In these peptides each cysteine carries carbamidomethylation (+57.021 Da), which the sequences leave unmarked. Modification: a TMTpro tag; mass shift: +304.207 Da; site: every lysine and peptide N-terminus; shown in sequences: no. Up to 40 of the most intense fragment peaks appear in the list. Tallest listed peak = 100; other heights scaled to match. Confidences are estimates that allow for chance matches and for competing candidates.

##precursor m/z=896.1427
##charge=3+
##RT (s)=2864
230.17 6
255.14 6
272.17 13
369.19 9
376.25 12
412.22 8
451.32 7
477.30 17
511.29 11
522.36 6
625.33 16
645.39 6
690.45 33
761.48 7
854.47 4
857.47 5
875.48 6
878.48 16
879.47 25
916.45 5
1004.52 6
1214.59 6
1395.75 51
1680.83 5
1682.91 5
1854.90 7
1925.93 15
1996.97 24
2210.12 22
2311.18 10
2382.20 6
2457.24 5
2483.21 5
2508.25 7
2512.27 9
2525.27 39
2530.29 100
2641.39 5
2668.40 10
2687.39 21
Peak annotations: nothing assigned
Leading candidate: unidentified

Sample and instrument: Sample organism: Rattus norvegicus. Recorded for this sample: material: hippocampus; time: young adult (8 weeks old at start); tmt mix: ethanol gavage and water gavage rats; fraction: 18. enzyme=trypsin. Analysis was carried out on Q Exactive HF.